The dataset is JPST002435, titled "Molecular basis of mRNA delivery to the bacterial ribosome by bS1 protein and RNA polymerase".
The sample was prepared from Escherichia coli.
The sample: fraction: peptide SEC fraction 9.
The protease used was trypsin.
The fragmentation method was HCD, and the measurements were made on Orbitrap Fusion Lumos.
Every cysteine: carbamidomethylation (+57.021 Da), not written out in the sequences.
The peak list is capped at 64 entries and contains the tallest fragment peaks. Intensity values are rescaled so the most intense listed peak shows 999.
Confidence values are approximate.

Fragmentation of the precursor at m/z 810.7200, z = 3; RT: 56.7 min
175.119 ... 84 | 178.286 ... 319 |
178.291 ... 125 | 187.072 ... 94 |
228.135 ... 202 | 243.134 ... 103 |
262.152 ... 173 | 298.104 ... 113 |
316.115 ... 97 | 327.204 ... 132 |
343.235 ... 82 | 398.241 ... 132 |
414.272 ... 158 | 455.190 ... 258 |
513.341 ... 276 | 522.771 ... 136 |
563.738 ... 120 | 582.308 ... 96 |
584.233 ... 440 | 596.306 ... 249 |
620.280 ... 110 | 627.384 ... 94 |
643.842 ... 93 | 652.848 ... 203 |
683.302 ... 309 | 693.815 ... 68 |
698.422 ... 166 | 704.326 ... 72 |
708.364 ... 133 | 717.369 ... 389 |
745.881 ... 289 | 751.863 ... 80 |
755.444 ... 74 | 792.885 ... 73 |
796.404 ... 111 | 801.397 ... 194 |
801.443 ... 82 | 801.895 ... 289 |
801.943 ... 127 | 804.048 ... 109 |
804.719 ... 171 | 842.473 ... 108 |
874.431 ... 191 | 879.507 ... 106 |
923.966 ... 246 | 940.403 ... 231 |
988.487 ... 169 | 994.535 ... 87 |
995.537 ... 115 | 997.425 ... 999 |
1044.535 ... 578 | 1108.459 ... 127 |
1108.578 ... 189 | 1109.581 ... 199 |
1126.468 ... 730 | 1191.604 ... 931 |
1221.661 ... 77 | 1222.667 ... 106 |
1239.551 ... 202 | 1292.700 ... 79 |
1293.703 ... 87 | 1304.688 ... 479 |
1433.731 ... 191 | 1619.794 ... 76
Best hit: KATIVNAGSSDFLEGEQEEYSR, moderate
Precursor neutral mass: 2429.138 Da
Matched peaks: 997.425 y8, 1191.604 b12, 1126.468 y9, 1044.535 b11, 1304.688 b13, 717.369 b14^2, 683.302 y5, 801.895 b16-NH3^2, 745.881 b15^2, 513.341 b5, 596.306 b12^2, 940.403 y7, 652.848 b13^2, 1239.551 y10, 801.397 b16-H2O^2, 874.431 b17^2, 1433.731 b14, 262.152 y2, 804.719 precursor-H2O^3, 698.422 b7, 414.272 b4, 522.771 b11^2, 708.364 b14-H2O^2, 398.241 internal IVNA, 327.204 internal IVN, 1108.459 y9-H2O, 563.738 y9^2, 298.104 internal EGE-H2O, 620.280 y10^2, 842.473 b9, 243.134 internal LE, 316.115 internal EGE, 627.384 b6, 187.072 internal EG, 643.842 b13-H2O^2, 175.119 y1, 1619.794 b16, 755.444 b8, 693.815 y11^2